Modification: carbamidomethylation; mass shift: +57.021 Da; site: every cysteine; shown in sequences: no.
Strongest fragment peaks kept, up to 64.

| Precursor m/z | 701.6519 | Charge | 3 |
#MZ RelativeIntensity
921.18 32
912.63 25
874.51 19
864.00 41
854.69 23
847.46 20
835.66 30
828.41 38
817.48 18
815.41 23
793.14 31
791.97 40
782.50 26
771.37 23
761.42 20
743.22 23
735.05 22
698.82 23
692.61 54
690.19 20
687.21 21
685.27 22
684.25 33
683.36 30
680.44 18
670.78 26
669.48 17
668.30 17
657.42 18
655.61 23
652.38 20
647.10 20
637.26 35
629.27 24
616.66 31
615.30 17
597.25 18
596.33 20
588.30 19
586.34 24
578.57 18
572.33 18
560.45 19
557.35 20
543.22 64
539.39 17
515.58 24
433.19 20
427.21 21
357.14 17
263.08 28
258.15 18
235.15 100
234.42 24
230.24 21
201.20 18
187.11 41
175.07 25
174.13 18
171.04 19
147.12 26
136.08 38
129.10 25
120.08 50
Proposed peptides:
1. DFNGSDASTQLNTHYAFSK - very strong
Modifications: none | Molecular formula: C91H131N25O33 | Theoretical neutral mass: 2101.9341 Da | Precursor error: -0.1 ppm | Matched intensity: 29% | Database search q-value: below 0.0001 | Observed mass: 2101.934 Da | Order not shown by the fragments: D1-F2, D6-A7, T9-H14, Y15-S18
Ions assigned:
* 120.08 = immonium F
* 129.10 = y1-18
* 136.08 = immonium Y
* 147.12 = y1
* 235.15 = a2
* 263.08 = b2
* 615.30 = y5
* 655.61 = y11(2+)
* 698.82 = y12(2+)
* 791.97 = y14(2+)
* 817.48 = b15-18(2+)
* 835.66 = y15(2+)
* 864.00 = y16(2+)
* 921.18 = y17(2+)

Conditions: Digested with trypsin. The spectra were recorded with HCD fragmentation. MS2 resolution: low (0.5 m/z tolerance).